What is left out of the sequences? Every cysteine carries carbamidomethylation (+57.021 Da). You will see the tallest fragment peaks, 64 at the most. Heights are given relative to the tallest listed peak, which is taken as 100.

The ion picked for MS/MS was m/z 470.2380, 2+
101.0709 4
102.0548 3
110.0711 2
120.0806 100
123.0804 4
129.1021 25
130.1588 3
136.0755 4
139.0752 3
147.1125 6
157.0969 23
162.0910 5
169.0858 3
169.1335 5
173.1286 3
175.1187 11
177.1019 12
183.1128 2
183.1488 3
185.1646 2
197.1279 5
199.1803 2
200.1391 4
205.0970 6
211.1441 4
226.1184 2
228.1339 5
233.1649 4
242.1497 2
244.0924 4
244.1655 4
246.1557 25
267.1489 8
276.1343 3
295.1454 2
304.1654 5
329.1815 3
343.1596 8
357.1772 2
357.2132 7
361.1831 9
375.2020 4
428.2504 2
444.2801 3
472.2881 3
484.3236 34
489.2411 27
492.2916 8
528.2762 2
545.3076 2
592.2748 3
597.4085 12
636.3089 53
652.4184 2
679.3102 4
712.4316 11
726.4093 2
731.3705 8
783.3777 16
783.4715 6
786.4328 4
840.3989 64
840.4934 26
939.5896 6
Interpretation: VGFFQDAR (99%)
Modifications: none
Precursor mass error: +0.5 ppm
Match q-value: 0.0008
Precursor neutral mass: 938.461 Da
Residues whose order the peaks leave open: none
Interpreted peaks:
101.0709 4 immonium Q
102.0548 3 ?
110.0711 2 ?
120.0806 100 immonium F
123.0804 4 ?
129.1021 25 a2
130.1588 3 ?
136.0755 4 ?
139.0752 3 ?
147.1125 6 ?
157.0969 23 b2
162.0910 5 ?
169.0858 3 ?
169.1335 5 ?
173.1286 3 ?
175.1187 11 y1
177.1019 12 int(GF-CO)
183.1128 2 ?
183.1488 3 ?
185.1646 2 ?
197.1279 5 ?
199.1803 2 ?
200.1391 4 ?
205.0970 6 int(GF)
211.1441 4 ?
226.1184 2 ?
228.1339 5 ?
233.1649 4 ?
242.1497 2 ?
244.0924 4 int(QD)
244.1655 4 ?
246.1557 25 y2
267.1489 8 int(FF-CO)
276.1343 3 int(FQ)
295.1454 2 int(FF)
304.1654 5 b3
329.1815 3 ?
343.1596 8 ?
357.1772 2 ?
357.2132 7 ?
361.1831 9 y3
375.2020 4 ?
428.2504 2 ?
444.2801 3 ?
472.2881 3 ?
484.3236 34 ?
489.2411 27 y4
492.2916 8 ?
528.2762 2 ?
545.3076 2 ?
592.2748 3 ?
597.4085 12 ?
636.3089 53 y5
652.4184 2 ?
679.3102 4 ?
712.4316 11 ?
726.4093 2 ?
731.3705 8 ?
783.3777 16 y6
783.4715 6 ?
786.4328 4 ?
840.3989 64 y7
840.4934 26 ?
939.5896 6 ?

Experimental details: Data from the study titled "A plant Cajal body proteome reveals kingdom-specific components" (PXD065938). The origin of the sample is Nicotiana benthamiana. The sample: material: leaf nuclear fractions and isolated Cajal bodies; extract: fluorescence-activated sorted nuclei and particles, crosslink reversed; method: label-free, Orbitrap Exploris 480, top20 HCD; pooled peak list. Digestion protease: trypsin. Processing: isotope clusters collapsed and converted to charge 1; other peaks left as measured.